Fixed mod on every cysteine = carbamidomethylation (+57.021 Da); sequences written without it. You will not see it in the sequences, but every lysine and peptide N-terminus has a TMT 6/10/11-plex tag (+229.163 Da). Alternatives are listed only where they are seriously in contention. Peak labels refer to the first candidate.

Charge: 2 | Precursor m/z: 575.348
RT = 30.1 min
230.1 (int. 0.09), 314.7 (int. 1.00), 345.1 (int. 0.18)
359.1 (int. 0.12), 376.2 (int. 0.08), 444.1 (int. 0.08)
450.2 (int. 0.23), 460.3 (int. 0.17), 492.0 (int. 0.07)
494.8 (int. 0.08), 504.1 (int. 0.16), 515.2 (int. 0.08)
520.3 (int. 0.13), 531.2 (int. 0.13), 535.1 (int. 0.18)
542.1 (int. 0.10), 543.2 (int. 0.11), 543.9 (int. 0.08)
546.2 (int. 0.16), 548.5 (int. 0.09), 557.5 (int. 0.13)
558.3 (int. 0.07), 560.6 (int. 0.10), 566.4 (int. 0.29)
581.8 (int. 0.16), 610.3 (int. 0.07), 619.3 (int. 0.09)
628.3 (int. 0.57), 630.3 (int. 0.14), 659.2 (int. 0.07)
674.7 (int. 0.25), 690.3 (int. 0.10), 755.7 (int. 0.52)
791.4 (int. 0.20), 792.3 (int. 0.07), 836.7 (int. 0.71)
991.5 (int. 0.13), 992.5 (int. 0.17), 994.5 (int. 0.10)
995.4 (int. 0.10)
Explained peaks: 359.1 b1 | 376.2 y1 | 460.3 b2 | 520.3 y3 | 531.2 b3 | 566.4 precursor-H2O(2+) | 619.3 y4 | 630.3 b4 | 690.3 y5 | 791.4 y6 | 792.3 y6 13C
Peptide matches:
- ETAVSGK (90%)
Modified residues: only the fixed ones; Chemical formula: C44[13C]8H90N10[15N]2O16; Theoretical neutral mass: 1148.6807 Da; Share of listed intensity explained: 21%; Source protein: F-box only protein 38 (Fbxo38, Q8BMI0); Residues: 638-644

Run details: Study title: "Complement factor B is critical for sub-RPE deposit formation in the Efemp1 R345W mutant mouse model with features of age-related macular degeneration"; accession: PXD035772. Taxonomy: Mus musculus. Protein cleavage by trypsin. Acquisition: CID on Orbitrap Fusion Lumos. Fragment masses are of low resolution, good to about 0.5 m/z.